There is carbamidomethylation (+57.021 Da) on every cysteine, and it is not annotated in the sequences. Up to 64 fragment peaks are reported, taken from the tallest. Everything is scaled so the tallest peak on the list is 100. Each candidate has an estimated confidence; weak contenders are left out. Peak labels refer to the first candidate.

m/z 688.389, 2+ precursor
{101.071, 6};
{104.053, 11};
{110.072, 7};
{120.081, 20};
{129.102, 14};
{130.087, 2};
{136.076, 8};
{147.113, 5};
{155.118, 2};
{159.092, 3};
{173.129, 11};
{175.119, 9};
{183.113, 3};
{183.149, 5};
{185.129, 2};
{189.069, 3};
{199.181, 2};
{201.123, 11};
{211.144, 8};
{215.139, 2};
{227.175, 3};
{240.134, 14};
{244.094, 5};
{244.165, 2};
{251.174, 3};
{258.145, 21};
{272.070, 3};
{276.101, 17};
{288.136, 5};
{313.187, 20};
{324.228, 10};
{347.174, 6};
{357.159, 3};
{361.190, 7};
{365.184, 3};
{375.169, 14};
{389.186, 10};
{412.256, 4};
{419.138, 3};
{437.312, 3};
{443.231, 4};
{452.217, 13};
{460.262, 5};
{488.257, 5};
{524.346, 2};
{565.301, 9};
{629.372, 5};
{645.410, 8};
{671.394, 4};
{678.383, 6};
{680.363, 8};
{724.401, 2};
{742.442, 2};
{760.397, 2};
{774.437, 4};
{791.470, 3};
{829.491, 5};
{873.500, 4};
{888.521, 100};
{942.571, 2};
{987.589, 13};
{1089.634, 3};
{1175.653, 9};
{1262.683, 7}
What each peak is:
147.113  y1 +K
365.184  y3 +SM
452.217  y4 +S
565.301  y5 +I
678.383  y6 +L
791.470  y7 +L
888.521  y8 +P
987.589  y9 +V
1175.653  y11 +GM
1262.683  y12 +S
201.123  b2 +LS
258.145  b3 +G
389.186  b4 +M
488.257  b5 +V
129.102  y1-H2O
130.087  y1-NH3
347.174  y3-H2O
774.437  y7-NH3
183.113  b2-H2O
240.134  b3-H2O
173.129  a2
361.190  a4
460.262  a5
183.149  PL-CO internal
189.069  GM internal
199.181  LL-CO internal
211.144  PL internal
227.175  LL internal
276.101  SGM internal
288.136  GMV internal
324.228  PLL internal
375.169  SGMV internal
437.312  PLLI internal
524.346  PLLIS internal
104.053  immonium M
Proposed peptide: LSGMVPLLISSMK
Est. probability: 99%
Competing matches: none
Mods: none
Calculated monoisotopic mass: 1374.7615 Da
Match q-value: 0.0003
Protein: Vinculin (NEMVEDRAFT_v1g245872, A7SKI3)
Precursor neutral mass: 1374.763 Da
Order taken from the database: S11-M12

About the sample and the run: Source organism: Nematostella vectensis. Protein digestion was performed with trypsin. Acquisition instrument: Q Exactive. These are deconvoluted peaks, so an ion of higher charge, the precursor included, can appear at its 1+ m/z.